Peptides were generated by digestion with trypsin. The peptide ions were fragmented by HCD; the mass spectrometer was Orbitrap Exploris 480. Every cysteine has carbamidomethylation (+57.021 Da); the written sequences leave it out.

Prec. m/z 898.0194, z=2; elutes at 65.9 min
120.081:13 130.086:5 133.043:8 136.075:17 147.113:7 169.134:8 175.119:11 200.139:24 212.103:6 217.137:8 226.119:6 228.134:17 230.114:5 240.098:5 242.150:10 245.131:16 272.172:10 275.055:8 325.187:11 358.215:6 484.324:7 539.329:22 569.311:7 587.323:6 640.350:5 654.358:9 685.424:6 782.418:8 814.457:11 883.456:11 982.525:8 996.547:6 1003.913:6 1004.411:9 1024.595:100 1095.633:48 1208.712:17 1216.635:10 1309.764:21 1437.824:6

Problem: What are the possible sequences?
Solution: LMIQTLAPLGCLPIVR
Confidence: 0.99

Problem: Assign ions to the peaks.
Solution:
1024.595 → y9
1095.633 → y10
1309.764 → y12
1208.712 → y11
245.131 → b2
175.119 → y1
814.457 → y7
242.150 → int IQ
217.137 → a2
133.043 → immonium C(cam)
569.311 → b5-H2O
484.324 → y4
1437.824 → y13
587.323 → b5
212.103 → int QT-H2O
358.215 → b3
230.114 → int QT

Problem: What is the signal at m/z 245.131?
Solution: The peak at m/z 245.131 comes from b2, that is, the first 2 residues (LM), charge 1+.

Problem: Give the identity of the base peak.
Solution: m/z 1024.595 = y9; the last 9 residues (PLGCLPIVR), charge 1+.

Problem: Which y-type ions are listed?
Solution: y1, y4, y7, y9, y10, y11, y12 and y13.